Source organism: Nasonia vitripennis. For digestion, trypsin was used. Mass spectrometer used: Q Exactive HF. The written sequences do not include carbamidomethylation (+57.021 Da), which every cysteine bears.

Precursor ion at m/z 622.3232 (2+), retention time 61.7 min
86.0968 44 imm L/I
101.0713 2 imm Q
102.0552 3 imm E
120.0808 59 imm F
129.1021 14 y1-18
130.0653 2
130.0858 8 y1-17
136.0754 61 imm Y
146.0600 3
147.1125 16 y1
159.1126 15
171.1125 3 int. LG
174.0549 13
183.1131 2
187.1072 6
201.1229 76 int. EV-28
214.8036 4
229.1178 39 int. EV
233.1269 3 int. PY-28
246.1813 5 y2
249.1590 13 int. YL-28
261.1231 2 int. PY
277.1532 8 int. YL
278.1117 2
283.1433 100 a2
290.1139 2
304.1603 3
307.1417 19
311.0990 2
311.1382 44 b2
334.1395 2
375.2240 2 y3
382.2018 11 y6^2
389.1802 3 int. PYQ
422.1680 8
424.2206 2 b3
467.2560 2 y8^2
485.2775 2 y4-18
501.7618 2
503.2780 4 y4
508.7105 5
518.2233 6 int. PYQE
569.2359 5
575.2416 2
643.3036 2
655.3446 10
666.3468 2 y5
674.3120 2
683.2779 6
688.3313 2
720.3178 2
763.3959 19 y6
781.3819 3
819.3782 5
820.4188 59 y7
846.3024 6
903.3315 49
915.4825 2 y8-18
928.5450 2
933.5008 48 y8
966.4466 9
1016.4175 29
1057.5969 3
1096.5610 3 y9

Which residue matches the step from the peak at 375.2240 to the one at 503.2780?
Between the peaks lies a gap of 128.0540, matching glutamine (Q), for which the residue mass is 128.0586.

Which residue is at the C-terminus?
K, that is, lysine.

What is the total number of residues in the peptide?
10 amino acid residues.

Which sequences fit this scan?
FYLGPYQEVK 99%

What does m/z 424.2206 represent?
Ion: b3. m/z: 424.2206. Corresponds to the first 3 residues (FYL), charge 1+.

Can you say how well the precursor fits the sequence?
Error +2.7 ppm vs. calculated m/z 622.3215.

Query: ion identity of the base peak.
Peak m/z 283.1433 -> a2: the first 2 residues (FY), charge 1+, minus CO.